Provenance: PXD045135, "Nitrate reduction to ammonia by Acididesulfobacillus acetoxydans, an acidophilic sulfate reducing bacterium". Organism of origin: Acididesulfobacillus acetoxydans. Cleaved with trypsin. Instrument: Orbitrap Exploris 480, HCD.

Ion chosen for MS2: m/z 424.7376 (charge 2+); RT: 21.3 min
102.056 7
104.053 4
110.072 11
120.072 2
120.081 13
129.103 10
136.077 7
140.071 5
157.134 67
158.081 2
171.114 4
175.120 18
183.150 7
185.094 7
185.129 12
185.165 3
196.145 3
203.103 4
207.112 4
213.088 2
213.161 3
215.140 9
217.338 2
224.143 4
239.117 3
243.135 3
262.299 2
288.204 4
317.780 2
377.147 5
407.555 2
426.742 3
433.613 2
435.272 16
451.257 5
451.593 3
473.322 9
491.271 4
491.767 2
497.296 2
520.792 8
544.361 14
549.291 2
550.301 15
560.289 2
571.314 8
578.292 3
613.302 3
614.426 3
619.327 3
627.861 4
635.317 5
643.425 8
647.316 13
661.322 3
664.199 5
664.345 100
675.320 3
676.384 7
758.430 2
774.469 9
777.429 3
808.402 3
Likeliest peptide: AINDFIR - very high
Mods: none
Error: +6.4 ppm
Bond coverage: 6 of 6
Species: Acididesulfobacillus acetoxydans
Observed mass: 847.461 Da
Residues the ladder does not order: none
Peak labels:
175.12: y1
288.20: y2
435.27: y3
550.30: y4
664.35: y5
777.43: y6
185.13: b2
647.32: y5-NH3
157.13: a2
377.15: int. NDF
120.08: Imm-F